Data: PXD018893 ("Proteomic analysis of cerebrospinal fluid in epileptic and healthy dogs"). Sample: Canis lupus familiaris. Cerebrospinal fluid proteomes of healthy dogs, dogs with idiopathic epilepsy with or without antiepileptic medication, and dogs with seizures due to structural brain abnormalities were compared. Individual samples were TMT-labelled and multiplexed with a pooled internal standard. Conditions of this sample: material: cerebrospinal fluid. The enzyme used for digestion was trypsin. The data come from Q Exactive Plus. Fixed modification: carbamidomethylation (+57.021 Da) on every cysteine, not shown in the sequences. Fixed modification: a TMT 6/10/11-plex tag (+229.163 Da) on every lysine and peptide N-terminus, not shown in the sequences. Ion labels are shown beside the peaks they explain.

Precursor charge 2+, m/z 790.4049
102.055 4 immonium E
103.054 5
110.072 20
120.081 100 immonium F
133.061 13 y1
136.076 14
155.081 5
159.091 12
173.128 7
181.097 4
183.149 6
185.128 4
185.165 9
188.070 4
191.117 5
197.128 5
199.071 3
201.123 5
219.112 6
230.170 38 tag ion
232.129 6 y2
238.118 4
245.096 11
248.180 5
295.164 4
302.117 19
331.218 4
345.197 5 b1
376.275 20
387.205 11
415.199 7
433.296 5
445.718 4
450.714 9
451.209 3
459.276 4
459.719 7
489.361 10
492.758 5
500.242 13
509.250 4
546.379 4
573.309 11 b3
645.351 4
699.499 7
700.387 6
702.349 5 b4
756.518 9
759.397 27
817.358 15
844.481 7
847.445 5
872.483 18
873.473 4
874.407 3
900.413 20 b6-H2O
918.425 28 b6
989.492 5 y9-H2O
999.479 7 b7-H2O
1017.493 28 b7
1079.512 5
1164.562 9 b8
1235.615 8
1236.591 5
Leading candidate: DLDEDTVFALVN
Estimated confidence: 99%
Elemental formula: C67[13C]4H111N14[15N]O25
Calculated monoisotopic mass: 1578.7980 Da
Matched intensity: 42%
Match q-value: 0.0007
Observed mass: 1578.795 Da